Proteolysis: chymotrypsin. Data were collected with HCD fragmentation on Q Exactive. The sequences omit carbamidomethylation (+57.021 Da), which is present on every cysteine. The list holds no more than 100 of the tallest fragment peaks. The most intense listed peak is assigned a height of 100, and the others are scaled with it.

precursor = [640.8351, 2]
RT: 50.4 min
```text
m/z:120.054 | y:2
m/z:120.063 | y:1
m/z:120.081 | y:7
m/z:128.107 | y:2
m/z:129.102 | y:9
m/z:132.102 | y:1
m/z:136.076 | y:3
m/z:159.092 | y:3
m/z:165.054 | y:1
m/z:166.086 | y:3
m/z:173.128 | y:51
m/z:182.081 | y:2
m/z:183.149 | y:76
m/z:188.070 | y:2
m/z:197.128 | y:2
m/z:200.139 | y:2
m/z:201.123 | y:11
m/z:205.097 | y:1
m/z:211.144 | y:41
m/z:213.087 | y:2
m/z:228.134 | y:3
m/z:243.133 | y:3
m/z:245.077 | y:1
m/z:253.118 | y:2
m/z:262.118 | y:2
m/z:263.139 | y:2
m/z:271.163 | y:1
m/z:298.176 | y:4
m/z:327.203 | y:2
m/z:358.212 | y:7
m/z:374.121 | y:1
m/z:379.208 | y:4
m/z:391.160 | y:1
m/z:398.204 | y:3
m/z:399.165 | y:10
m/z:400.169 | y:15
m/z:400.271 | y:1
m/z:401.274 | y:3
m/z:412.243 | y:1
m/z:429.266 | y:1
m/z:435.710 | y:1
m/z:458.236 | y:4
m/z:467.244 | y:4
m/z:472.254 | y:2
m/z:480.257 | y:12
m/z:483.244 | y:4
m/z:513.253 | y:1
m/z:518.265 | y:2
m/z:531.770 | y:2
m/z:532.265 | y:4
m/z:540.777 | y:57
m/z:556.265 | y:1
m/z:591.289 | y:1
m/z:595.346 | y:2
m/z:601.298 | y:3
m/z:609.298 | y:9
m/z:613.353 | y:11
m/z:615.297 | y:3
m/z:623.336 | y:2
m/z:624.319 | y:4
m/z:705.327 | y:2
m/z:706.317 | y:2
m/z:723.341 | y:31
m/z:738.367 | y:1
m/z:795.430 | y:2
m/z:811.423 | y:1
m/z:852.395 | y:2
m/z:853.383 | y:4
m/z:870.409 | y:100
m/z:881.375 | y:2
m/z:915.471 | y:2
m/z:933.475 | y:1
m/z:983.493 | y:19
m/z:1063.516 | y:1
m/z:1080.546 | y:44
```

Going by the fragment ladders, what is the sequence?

In neutral form, the 2+ precursor at m/z 640.8351 has a mass of 1279.656 Da.

y ions read from the C-terminal end; the starting point is water plus a proton (19.018):
y1 166.086: +147.068 = F
y3 379.208: +213.122 = possibly G + R, or N + V
y4 480.257: +101.049 = T
y5 609.298: +129.041 = E
y6 723.341: +114.043 = N
y7 870.409: +147.068 = F
y8 983.493: +113.084 = L/I
y9 1080.546: +97.053 = P
From the last y ion to the intact peptide (MH+): 200.12 = possibly L/I + S, or T + V

We read the b series from the N-terminus, starting from a proton (1.007):
b2 201.123: +200.116 = possibly L/I + S, or T + V
b3 298.176: +97.053 = P

The steps fix <gap 200.116>PLFNET<gap 213.122>F, where a mass stands for residues that they leave open. L is written for L/I.

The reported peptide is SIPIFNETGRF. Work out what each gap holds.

200.116 Da is SI, whose residues add up to 200.116.
213.122 Da is GR, whose residues add up to 213.123.
Whole peptide: calculated 1279.656 Da, measured 1279.656.

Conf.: secure
Fragment annotation: 120.081 [immonium F], 166.086 [y1], 173.128 [a2], 183.149 [int IP-CO], 201.123 [b2], 211.144 [int IP], 262.118 [int FN], 298.176 [b3], 358.212 [int PIF], 379.208 [y3], 391.160 [int FNE], 435.710 [y7(2+)], 472.254 [int PIFN], 480.257 [y4], 483.244 [y8-H2O(2+)], 531.770 [y9-H2O(2+)], 532.265 [y9-NH3(2+)], 540.777 [y9(2+)], 591.289 [y5-H2O], 601.298 [int PIFNE], 609.298 [y5], 705.327 [y6-H2O], 706.317 [y6-NH3], 723.341 [y6], 852.395 [y7-H2O], 853.383 [y7-NH3], 870.409 [y7], 983.493 [y8], 1063.516 [y9-NH3], 1080.546 [y9]